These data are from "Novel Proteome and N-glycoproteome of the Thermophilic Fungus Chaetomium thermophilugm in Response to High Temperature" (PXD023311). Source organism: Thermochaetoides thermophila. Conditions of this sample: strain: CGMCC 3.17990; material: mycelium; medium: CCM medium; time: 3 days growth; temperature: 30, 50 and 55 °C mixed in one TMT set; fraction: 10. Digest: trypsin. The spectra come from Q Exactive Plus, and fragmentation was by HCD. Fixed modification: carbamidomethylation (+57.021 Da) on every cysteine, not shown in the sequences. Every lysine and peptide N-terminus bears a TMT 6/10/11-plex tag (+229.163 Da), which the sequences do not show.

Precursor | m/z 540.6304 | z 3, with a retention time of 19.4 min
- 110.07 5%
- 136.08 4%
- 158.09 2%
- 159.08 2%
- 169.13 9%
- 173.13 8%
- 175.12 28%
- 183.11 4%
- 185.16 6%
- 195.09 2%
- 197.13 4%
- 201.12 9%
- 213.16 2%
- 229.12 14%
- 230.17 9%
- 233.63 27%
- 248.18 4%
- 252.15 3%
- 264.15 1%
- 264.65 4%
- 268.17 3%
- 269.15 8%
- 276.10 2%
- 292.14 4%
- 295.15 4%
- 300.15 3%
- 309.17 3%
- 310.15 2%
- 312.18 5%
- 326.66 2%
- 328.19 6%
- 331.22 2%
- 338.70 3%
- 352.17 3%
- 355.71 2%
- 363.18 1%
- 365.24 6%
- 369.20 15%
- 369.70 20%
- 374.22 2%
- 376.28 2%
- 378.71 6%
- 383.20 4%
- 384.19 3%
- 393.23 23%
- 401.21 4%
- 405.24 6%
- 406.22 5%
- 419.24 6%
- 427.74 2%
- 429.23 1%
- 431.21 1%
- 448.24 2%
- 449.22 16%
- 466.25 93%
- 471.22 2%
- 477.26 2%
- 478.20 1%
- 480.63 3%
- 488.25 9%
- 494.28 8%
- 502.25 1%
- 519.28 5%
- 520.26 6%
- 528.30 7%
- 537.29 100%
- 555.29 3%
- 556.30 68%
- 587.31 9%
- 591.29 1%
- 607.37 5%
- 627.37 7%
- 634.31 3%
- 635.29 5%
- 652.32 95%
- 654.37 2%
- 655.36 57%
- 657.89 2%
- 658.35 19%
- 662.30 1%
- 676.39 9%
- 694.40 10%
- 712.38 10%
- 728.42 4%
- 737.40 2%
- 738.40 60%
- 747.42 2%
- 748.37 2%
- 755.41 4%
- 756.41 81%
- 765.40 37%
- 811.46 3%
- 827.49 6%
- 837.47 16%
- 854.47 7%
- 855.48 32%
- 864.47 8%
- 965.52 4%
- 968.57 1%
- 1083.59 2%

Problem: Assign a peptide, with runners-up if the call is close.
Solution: {"YYVTVIDAPGHR": "99%"}

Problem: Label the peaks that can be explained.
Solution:
y1+	175.12
y2+	312.18
y3+	369.20
y4+	466.25
y4++	233.63
y5+	537.29
y5++	269.15
y6+	652.32
y6++	326.66
y7+	765.40
y7++	383.20
y8+	864.47
y9+	965.52
b1+	393.23
b2+	556.30
b3+	655.36
b4+	756.41
b5+	855.48
b6+	968.57
b7+	1083.59
y1-NH3+	158.09
y2-NH3+	295.15
y3-NH3+	352.17
y4-H2O+	448.24
y4-NH3+	449.22
y5-NH3+	520.26
y6-H2O+	634.31
y6-NH3+	635.29
y7-NH3+	748.37
b4-H2O+	738.40
b5-H2O+	837.47
a1+	365.24
a2+	528.30
a3+	627.37
a4+	728.42
a5+	827.49
VT-CO internal	173.13
VT-H2O internal	183.11
VI-CO internal	185.16
GH internal	195.09
VT internal	201.12
VI internal	213.16
ID internal	229.12
PGH internal	292.14
IDA internal	300.15
VID internal	328.19
APGH internal	363.18
TVID internal	429.23
imm(H)	110.07
imm(Y)	136.08
intact tag	230.17
Further peaks fit a co-eluting peptide: TYISAPVAVSPER (3+, m/z 540.30): y3+ 401.21, y4+ 488.25, b2+ 494.28, y5+ 587.31, b3+ 607.37, y6+ 658.35, b4+ 694.40, y8+ 854.47